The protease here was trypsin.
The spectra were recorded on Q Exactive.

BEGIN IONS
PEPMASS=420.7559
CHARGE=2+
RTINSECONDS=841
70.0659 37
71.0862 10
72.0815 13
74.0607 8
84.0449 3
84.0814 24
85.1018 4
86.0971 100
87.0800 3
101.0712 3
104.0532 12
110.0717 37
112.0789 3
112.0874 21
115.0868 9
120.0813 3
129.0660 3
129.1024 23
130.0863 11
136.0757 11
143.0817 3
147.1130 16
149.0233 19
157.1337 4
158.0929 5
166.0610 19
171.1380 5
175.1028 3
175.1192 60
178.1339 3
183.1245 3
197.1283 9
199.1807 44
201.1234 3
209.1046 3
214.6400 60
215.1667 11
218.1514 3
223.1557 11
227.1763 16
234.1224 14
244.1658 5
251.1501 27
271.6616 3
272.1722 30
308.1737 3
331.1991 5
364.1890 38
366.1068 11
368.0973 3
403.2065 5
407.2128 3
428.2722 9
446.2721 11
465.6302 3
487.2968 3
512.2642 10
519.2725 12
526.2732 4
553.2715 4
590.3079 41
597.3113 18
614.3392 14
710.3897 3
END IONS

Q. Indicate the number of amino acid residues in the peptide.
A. The peptide has 7 residues.

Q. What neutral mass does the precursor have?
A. 839.497 Da, where the mass equals 2 times (m/z − 1.00728).

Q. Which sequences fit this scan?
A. LLADRPR
Probability: 0.90
Lower-ranked matches: nothing close

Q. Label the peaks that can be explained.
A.
  70.0659 immonium P
  86.0971 immonium L/I
  112.0874 immonium R-NH3
  158.0929 y1-NH3
  175.1192 y1
  199.1807 a2
  227.1763 b2
  272.1722 y2
  428.2722 y3
  526.2732 y4-NH3
  597.3113 y5-NH3
  614.3392 y5
  710.3897 y6-NH3

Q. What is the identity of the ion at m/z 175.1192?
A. You are looking at y1 at m/z 175.1192, which corresponds to the last residue (R), charge 1+.

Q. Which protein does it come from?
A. Membrane protein (FRAAL1321, Q0RR41), residues 50 to 56.

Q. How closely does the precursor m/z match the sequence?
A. The error is -0.6 ppm relative to the theoretical m/z of 420.7561.